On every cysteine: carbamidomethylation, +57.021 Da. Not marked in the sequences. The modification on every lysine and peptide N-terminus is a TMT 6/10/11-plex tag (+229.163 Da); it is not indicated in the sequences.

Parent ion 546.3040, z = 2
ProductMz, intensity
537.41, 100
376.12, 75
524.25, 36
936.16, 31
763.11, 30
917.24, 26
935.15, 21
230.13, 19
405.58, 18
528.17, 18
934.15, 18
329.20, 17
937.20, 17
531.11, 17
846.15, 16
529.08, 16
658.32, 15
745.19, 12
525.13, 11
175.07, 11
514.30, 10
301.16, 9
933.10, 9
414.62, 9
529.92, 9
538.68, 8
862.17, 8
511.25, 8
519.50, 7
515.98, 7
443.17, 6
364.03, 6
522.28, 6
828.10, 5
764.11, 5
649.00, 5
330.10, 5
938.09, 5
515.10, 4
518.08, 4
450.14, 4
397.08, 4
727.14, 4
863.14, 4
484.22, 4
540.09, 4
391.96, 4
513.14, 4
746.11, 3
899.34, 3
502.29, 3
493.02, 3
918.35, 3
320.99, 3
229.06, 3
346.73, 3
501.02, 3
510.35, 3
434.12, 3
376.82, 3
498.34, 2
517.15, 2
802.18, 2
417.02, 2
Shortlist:
1) VNSQSTAR (99%)
Formula: C41[13C]4H79N14[15N]O16
Matched intensity: 38%
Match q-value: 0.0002
From protein: Diacylglycerol kinase theta (Dgkq, Q6P5E8)
Protein positions: 409-416
Organism: Mus musculus
Measured neutral mass: 1090.593 Da
Fragment annotation: 175.07 y1; 434.12 y4; 649.00 y6; 763.11 y7; 329.20 b1; 443.17 b2; 658.32 b4; 745.19 b5; 846.15 b6; 917.24 b7; 417.02 y4-17; 513.14 b3-17; 727.14 b5-18; 828.10 b6-18; 899.34 b7-18; 301.16 a1; 537.41 precursor-18^2; 764.11 y7 M+1; 918.35 b7 M+1

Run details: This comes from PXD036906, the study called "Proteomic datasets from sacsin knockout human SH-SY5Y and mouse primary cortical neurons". Organism of origin: Mus musculus. Proteins were proteolysed with trypsin. These are CID spectra. Fragment m/z values are accurate only to about 0.5.